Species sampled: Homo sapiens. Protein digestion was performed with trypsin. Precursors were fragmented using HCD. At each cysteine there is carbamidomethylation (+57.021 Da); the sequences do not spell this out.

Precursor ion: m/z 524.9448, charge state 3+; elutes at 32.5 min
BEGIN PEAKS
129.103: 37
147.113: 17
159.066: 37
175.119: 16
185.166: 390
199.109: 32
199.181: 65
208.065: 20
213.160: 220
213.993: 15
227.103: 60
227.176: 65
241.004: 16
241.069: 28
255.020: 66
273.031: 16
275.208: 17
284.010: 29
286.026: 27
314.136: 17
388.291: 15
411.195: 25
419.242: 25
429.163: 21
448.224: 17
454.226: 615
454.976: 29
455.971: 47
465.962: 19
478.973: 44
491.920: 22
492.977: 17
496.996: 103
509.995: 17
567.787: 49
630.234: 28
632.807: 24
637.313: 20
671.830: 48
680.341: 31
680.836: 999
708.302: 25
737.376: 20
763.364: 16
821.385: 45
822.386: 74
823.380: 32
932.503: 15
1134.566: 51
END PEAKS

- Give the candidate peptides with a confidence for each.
  VLPESN[Deamidated]SDVDQLKK
ID confidence: 95%

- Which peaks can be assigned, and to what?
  [(129.103, "y1-H2O"), (147.113, "y1"), (185.166, "a2"), (199.109, "internal PE-CO"), (213.160, "b2"), (227.103, "internal PE"), (275.208, "y2"), (314.136, "internal PES"), (388.291, "y3"), (429.163, "internal PESN[Deamidated]"), (454.226, "y12³⁺"), (491.920, "y13³⁺"), (567.787, "y10²⁺"), (671.830, "y12-H2O²⁺"), (680.836, "y12²⁺"), (737.376, "y13²⁺"), (932.503, "y8"), (1134.566, "y10")]